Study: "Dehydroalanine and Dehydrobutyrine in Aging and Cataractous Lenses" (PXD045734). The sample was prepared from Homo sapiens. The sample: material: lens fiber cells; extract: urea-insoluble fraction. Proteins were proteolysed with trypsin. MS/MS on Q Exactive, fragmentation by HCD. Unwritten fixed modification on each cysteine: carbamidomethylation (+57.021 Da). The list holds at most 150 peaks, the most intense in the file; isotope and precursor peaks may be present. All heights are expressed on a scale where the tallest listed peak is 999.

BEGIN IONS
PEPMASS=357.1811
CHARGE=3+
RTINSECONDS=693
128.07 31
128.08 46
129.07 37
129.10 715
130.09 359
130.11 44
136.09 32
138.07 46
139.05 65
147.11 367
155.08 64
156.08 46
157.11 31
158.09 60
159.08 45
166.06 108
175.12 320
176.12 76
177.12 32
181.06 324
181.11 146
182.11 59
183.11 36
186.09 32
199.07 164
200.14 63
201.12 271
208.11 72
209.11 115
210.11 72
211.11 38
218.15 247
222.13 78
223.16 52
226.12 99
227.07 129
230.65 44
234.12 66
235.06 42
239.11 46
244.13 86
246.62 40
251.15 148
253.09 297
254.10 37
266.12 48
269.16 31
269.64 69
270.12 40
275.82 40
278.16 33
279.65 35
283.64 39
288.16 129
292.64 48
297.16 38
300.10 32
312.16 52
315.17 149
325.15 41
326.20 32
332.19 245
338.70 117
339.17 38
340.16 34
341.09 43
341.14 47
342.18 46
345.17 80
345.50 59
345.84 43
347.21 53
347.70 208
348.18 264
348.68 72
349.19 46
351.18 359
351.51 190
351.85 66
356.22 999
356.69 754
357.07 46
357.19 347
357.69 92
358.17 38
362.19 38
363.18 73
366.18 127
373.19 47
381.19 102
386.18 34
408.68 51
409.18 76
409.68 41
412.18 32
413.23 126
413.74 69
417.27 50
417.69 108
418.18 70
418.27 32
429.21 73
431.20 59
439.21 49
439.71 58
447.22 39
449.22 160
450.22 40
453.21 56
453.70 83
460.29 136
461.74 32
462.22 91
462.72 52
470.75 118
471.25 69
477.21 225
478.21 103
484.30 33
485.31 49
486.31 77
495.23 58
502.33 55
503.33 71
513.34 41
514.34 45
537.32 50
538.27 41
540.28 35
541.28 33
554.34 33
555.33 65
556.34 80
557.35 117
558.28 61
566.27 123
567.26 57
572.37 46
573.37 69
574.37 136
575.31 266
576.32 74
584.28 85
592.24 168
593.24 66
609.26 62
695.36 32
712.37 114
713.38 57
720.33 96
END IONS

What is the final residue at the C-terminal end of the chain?
It is lysine (K).

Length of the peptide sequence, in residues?
9 amino acid residues.

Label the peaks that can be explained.
129.10: y1-H2O, 130.09: y1-NH3, 130.11: y1-H2O 13C, 147.11: y1, 200.14: y2-H2O, 201.12: y2-NH3, 218.15: y2, 222.13: y4-NH3++, 227.07: b2-H2O, 230.65: y4++, 275.82: y7+++, 279.65: y5-NH3++, 288.16: y5++, 315.17: y3-NH3, 332.19: y3, 348.18: y6-NH3++, 348.68: y6-NH3++ 13C, 351.18: p-H2O+++, 351.51: p-H2O+++ 13C, 351.85: p-H2O+++ 13C2, 358.17: internal DKN, 366.18: internal DIH, 381.19: internal HDK, 413.23: y7++, 413.74: y7++ 13C, 417.69: b7-H2O++, 418.18: b7-NH3++, 429.21: internal DKNA, 453.21: b8-H2O++, 453.70: b8-NH3++, 460.29: y4, 461.74: y8-H2O++, 470.75: y8++, 471.25: y8++ 13C, 477.21: b4-H2O, 575.31: y5, 576.32: y5 13C, 592.24: b5-H2O, 593.24: b5-H2O 13C, 712.37: y6, 713.38: y6 13C, 720.33: b6-H2O

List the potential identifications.
1) EDIHDKNAK (99%)